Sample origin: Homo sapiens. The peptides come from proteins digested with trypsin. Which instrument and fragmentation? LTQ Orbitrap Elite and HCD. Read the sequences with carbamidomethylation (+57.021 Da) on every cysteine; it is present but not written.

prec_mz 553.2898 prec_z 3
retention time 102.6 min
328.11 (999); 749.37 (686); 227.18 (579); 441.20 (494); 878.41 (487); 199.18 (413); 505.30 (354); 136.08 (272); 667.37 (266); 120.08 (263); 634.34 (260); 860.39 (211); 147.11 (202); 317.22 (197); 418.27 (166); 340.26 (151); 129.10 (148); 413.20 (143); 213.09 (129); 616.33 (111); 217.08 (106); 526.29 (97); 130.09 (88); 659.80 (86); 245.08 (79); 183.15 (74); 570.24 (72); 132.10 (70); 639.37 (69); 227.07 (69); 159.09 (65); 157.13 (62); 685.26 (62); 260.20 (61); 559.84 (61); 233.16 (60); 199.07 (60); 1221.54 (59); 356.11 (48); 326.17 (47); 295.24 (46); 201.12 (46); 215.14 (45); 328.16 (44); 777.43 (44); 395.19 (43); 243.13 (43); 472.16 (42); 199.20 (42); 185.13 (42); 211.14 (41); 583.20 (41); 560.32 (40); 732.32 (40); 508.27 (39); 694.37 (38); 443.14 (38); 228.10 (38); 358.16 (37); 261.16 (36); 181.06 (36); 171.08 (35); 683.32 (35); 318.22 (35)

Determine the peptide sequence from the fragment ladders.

For the precursor at m/z 553.2898 in charge state 3+, the neutral mass is 1656.848 Da.

y ladder, starting at 19.018 for water plus a proton, read from the C-terminus:
y1 147.11: +128.09 = K
y2 260.20: +113.09 = L/I
y3 317.22: +57.02 = G
y4 418.27: +101.05 = T
y5 505.30: +87.03 = S
y6 634.34: +129.04 = E
y7 749.37: +115.03 = D
y8 878.41: +129.04 = E
y? 1221.54: +343.13 = a gap, not read here
MH+ exceeds the last y ion by 436.31, corresponding to a gap, not read here

The b series is read from the N-terminus and starts from a proton (1.007):
b2 227.18: +226.17 = possibly L/I + L/I
b3 340.26: +113.08 = L/I
b? 667.37: +327.11 = a gap, not read here

Between the cleavages of b 340.26 and y 1221.54, by the precursor mass: 97.06 = P
Between the cleavages of b 667.37 and y 1221.54, by the precursor mass: 230.05 = possibly D + D
Between the cleavages of b 667.37 and y 878.41, by the precursor mass: 113.08 = L/I

Reading, N- to C-terminus: <226.17>LP<230.05>LEDESTGLK (unresolved stretches are given as masses). Any L could be I.

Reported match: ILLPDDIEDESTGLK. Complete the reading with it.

Gap 226.17 -> IL (226.168)
Gap 230.05 -> DD (230.054)
Whole peptide: calculated 1656.846 Da, measured 1656.848.

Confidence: 0.99
Peaks accounted for:
ion	m/z
y1-18	129.10
y1-17	130.09
y1	147.11
int(LP-28)	183.15
int(ES-18)	199.07
a2	199.18
y4-17^2	201.12
int(LP)	211.14
int(PD)	213.09
int(IE-28)	215.14
int(ES)	217.08
int(ED-18)	227.07
b2	227.18
int(IE)	243.13
int(ED)	245.08
y2	260.20
y3	317.22
int(LPD)	326.17
int(PDD)	328.11
b3	340.26
int(DIE)	358.16
y4	418.27
int(LPDD)	441.20
y5	505.30
int(PDDIE)	570.24
y6-18	616.33
y6	634.34
a6	639.37
y12^2	659.80
b6	667.37
y7	749.37
y8-18	860.39
y8	878.41
y11	1221.54